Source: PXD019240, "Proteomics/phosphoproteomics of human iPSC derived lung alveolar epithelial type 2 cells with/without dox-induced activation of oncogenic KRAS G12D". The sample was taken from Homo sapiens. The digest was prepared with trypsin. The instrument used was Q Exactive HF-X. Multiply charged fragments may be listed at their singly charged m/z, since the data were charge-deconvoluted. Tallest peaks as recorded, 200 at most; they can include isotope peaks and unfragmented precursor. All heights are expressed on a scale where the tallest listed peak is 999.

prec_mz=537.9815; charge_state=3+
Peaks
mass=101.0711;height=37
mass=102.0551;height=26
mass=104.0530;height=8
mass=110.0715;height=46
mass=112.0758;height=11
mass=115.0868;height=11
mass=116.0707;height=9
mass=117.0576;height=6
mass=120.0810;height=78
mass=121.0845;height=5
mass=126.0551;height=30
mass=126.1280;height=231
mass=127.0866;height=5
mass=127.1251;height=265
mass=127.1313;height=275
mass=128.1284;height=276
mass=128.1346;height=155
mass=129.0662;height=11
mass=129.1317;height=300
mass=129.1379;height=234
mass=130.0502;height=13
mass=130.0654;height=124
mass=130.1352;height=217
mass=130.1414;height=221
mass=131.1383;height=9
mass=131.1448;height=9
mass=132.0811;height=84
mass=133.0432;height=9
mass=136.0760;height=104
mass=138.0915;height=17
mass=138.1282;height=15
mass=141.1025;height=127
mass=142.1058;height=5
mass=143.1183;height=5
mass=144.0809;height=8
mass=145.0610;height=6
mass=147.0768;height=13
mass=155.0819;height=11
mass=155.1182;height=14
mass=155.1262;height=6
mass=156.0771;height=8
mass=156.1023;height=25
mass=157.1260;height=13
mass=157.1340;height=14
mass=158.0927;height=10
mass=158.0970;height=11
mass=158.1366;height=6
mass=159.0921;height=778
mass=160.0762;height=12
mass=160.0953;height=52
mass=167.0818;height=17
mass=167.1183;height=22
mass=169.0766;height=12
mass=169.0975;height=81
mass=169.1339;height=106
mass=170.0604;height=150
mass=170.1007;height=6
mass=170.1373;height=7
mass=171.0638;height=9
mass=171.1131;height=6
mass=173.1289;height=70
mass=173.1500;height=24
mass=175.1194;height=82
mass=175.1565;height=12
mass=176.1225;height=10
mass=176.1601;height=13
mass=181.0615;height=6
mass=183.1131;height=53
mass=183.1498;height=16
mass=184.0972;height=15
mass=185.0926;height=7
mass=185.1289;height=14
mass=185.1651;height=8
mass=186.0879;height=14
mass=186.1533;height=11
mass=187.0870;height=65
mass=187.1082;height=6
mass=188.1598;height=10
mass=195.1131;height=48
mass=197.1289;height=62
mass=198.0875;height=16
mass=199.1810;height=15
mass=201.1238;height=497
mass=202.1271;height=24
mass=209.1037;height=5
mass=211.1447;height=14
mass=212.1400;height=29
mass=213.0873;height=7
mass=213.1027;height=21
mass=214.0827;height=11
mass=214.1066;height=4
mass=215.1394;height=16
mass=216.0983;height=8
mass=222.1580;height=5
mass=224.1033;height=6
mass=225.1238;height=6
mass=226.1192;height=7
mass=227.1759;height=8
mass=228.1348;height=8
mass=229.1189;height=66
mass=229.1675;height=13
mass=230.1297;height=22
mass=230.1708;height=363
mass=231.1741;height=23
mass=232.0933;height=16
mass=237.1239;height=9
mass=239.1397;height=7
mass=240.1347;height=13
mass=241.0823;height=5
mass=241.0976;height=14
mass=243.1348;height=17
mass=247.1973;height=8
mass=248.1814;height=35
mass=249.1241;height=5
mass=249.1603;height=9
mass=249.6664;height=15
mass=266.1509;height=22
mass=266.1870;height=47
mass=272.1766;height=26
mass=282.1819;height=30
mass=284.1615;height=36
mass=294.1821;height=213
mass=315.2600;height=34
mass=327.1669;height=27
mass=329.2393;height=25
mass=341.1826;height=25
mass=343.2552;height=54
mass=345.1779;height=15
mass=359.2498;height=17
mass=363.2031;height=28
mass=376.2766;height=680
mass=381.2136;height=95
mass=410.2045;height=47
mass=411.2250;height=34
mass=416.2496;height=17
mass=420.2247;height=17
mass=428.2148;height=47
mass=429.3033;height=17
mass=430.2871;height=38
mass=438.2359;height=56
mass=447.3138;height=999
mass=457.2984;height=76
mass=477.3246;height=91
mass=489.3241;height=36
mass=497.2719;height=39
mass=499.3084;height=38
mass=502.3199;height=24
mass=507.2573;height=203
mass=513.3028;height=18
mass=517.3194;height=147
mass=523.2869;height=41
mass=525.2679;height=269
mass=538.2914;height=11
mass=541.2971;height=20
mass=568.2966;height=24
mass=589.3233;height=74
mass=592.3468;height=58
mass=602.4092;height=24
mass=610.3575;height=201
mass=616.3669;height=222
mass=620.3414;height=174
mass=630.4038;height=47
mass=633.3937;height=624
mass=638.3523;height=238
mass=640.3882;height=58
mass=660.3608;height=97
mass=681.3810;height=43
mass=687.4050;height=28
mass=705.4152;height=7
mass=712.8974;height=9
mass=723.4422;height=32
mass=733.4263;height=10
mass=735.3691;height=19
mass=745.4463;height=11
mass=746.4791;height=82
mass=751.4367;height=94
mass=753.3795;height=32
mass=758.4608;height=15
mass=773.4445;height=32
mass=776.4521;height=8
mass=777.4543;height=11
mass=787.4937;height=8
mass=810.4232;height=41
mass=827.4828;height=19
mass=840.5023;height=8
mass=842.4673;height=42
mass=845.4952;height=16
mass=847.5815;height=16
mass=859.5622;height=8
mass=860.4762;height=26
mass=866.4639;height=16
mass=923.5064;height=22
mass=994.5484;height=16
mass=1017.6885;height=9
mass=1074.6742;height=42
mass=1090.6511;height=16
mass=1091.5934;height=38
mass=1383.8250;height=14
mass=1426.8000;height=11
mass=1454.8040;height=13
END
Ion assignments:
376.2766 → y1
447.3138 → y2
633.3937 → y3
746.4791 → y4
859.5622 → y5
430.2871 → y5²⁺
1090.6511 → y8
1383.8250 → y11
229.1189 → b2
753.3795 → b8
866.4639 → b9
359.2498 → y1-NH3
429.3033 → y2-H2O
616.3669 → y3-NH3
735.3691 → b8-H2O
201.1238 → a2
145.0610 → SG internal
167.1183 → PP-CO internal
169.0975 → VS-H2O internal
169.1339 → PV-CO internal
183.1498 → LP-CO internal
187.1082 → VS internal
195.1131 → PP internal
197.1289 → PV internal
199.1810 → II-CO internal
211.1447 → LP internal
214.0827 → SGS-H2O internal
227.1759 → II internal
232.0933 → SGS internal
266.1509 → PVS-H2O internal
284.1615 → PVS internal
294.1821 → PPV internal
341.1826 → PVSG internal
345.1779 → SGSI internal
381.2136 → PPVS internal
428.2148 → PVSGS internal
438.2359 → PPVSG internal
525.2679 → PPVSGS internal
541.2971 → PVSGSI internal
159.0921 → imm(W)
230.1708 → intact tag
126.1280 → reporter
127.1251 → reporter
127.1313 → reporter
128.1284 → reporter
128.1346 → reporter
129.1317 → reporter
129.1379 → reporter
130.1352 → reporter
130.1414 → reporter
131.1383 → reporter
131.1448 → reporter
160.0953 → imm(W) isotope
170.1007 → VS-H2O internal isotope
170.1373 → PV-CO internal isotope
202.1271 → a2 isotope
231.1741 → intact tag isotope
Plausible peptides:
  DLPPVSGSIIWAK(tmt) (prob. 0.99)
Mods: a TMT 6/10/11-plex tag on K13 | Molecular formula: C73[13C]4H123N16[15N]O20 | Calculated mass: 1610.9235 Da | Explained intensity: 64% | Cleavages seen: 7 of 12 | Measured neutral mass: 1610.923 Da